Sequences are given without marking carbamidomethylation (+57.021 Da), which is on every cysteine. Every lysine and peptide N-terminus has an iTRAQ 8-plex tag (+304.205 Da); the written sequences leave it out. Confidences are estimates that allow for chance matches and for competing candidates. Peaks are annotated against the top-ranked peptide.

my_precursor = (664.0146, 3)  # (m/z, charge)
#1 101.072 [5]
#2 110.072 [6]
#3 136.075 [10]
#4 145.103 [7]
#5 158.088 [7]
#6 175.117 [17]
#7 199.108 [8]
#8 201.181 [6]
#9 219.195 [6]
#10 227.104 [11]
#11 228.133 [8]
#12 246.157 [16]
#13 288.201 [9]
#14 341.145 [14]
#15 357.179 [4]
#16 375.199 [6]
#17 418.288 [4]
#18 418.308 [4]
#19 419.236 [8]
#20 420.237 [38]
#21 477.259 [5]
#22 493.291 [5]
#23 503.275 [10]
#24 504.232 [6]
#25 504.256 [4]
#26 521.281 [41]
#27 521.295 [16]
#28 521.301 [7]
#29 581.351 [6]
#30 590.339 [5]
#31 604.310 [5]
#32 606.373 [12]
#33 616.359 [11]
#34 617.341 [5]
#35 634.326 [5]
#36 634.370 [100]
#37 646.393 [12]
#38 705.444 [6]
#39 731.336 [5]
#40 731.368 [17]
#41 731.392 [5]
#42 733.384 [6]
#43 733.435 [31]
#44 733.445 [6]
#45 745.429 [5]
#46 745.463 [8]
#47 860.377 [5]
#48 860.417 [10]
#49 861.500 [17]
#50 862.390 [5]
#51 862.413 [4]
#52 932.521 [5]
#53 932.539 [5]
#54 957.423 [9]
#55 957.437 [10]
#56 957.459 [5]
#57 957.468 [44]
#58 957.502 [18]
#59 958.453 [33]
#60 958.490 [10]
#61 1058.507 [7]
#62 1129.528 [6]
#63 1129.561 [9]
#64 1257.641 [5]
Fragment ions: y1 = 175.12, y2 = 246.16, y3 = 375.20, y4 = 504.23, y6 = 731.37, y7 = 860.42, y8 = 957.47, y9 = 1058.51, y10 = 1129.56, b1 = 420.24, b2 = 521.28, b3 = 634.37, b4 = 733.44, b5 = 861.50, b6 = 932.54, y6-H2O 2+ = 357.18, b2-H2O = 503.28, b3-H2O = 616.36, a2 = 493.29, a3 = 606.37, a4 = 705.44, internal TP = 199.11, internal PE = 227.10, internal VQ = 228.13, internal PEN = 341.15, immonium Q = 101.07
Assignment: DTLVQATPENIEEAR
How sure: high
PTMs: only the fixed ones
Calculated monoisotopic mass: 1989.0322 Da
Error: -5.1 ppm
Bond coverage: 13 of 14
Taxon: Felis catus
Neutral mass: 1989.022 Da

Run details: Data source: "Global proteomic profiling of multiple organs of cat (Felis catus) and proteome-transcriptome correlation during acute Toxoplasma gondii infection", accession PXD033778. organism=Felis catus. Recorded for this sample: time: 7 days post-infection. Peptides were generated by digestion with trypsin. Spectra from TripleTOF 5600.